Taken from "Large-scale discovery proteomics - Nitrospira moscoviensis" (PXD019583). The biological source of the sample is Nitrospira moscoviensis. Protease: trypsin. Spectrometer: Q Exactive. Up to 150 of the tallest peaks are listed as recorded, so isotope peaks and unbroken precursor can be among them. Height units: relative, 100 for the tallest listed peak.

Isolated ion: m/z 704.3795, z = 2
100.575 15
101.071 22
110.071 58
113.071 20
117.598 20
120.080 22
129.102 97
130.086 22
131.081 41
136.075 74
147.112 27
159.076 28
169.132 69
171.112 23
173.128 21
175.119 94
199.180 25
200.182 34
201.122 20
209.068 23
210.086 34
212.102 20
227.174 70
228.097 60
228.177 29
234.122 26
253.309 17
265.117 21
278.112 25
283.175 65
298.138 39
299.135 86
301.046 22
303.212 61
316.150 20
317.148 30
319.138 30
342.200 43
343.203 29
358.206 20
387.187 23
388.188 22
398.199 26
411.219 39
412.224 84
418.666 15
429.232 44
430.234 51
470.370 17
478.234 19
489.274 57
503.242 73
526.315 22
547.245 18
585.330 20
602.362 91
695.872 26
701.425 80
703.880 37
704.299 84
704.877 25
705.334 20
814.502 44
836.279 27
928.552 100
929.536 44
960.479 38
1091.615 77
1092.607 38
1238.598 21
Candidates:
* GTSAYNLVLGEKR (prob. 99%)
Modifications: none | Calculated monoisotopic mass: 1406.7518 Da | Error: -5.2 ppm | Intensity explained: 35% | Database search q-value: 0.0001 | From protein: Peptidoglycan-associated protein (pal, A0A0K2GHI3) | Species: Nitrospira moscoviensis | Observed mass: 1406.744 Da
Explained peaks:
175.119: y1
303.212: y2
489.274: y4
602.362: y5
701.425: y6
814.502: y7
928.552: y8
1091.615: y9
159.076: b2
317.148: b4
585.330: y5-NH3
228.097: b3-H2O
299.135: b4-H2O
131.081: a2
695.872: parent-NH3^2+
136.075: immonium Y